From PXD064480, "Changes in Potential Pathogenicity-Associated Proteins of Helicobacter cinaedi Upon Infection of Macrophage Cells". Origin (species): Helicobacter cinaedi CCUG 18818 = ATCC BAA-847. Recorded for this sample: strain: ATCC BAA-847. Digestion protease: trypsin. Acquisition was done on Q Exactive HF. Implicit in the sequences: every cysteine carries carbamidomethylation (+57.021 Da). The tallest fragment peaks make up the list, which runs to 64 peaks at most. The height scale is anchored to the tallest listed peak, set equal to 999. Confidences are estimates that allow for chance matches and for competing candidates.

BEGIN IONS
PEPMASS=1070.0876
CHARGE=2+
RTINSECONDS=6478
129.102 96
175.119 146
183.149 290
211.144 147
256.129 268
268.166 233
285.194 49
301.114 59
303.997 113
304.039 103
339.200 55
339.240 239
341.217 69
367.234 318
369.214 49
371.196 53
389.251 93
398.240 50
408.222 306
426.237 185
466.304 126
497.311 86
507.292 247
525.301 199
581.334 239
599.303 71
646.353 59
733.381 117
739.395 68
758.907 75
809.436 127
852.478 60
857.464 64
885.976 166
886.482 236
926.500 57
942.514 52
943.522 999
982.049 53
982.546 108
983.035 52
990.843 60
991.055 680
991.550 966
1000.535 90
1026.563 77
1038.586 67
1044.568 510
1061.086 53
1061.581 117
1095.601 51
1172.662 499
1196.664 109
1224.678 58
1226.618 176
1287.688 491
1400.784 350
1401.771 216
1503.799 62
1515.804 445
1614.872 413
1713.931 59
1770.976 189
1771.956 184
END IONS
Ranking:
  SAPIGVVDLDKTPLSQELTR	0.99
Modified residues: none; Calculated monoisotopic mass: 2138.1583 Da; Precursor mass error: +1.1 ppm; Explained intensity: 84%; Cleavages seen: 16 of 19; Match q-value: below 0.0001; Observed mass: 2138.161 Da
Assignments:
175.119	y1
183.149	internal PI-CO
211.144	internal PI
256.129	b3
268.166	internal PIG
339.200	internal APIG
341.217	a4
367.234	internal PIGV
369.214	b4
389.251	y3
398.240	a5
408.222	b5-H2O
426.237	b5
466.304	internal PIGVV
497.311	a6
507.292	b6-H2O
525.301	b6
581.334	internal PIGVVD
646.353	y5
733.381	y6
739.395	b8
852.478	b9
857.464	y15++
885.976	y16++
886.482	y16++ iso1
926.500	y8-NH3
942.514	y17++
943.522	y8
982.049	y18-H2O++
982.546	y18-NH3++
983.035	b19++
991.055	y18++
991.550	y18++ iso1
1026.563	y19++
1044.568	y9
1061.086	prec-H2O++
1061.581	prec-NH3++
1095.601	b11
1172.662	y10
1196.664	b12
1287.688	y11
1400.784	y12
1515.804	y13
1614.872	y14
1713.931	y15
1770.976	y16